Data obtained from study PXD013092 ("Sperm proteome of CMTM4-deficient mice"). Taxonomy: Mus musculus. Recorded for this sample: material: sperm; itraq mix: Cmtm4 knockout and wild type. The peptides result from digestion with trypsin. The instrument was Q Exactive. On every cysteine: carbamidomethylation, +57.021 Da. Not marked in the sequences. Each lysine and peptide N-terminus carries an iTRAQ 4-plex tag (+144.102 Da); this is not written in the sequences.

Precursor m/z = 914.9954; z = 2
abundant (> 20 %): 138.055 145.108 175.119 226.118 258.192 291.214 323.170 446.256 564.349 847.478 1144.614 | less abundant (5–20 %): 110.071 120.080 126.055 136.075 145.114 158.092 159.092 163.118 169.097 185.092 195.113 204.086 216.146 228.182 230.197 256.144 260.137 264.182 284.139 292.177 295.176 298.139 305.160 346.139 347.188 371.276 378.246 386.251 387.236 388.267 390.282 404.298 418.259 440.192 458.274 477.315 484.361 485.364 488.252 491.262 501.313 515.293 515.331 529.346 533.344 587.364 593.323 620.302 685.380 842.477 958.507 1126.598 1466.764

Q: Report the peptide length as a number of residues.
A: Its length is 14 residues.

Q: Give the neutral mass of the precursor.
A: 1827.976 Da, found by subtracting 1.00728 from the m/z and multiplying the difference by 2.

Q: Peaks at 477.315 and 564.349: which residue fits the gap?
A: The match is serine (S): gap 87.034, residue mass 87.032.

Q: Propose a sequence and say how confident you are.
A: FAPPQPAEPWSSVK
How sure: very strong, 99%
Other candidates: none found

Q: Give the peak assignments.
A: 120.08 (imm F), 145.11 (tag ion), 159.09 (imm W), 264.18 (a1+), 291.21 (y1+), 292.18 (b1+), 298.14 (internal PAE), 323.17 (internal PPQ), 390.28 (y2+), 477.32 (y3+), 491.26 (internal PPQPA), 564.35 (y4+), 620.30 (internal PPQPAE), 685.38 (b5+), 847.48 (y6+), 958.51 (y7-H2O+), 1126.60 (y9-H2O+), 1144.61 (y9+), 1466.76 (y12+)

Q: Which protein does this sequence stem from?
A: Carboxylesterase 1E (Ces1e, Q64176), residues 66 to 79 (other genes whose proteins hold it: 1).

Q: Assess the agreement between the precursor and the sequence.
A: We calculate m/z 914.9954, so the error is 0.0 ppm.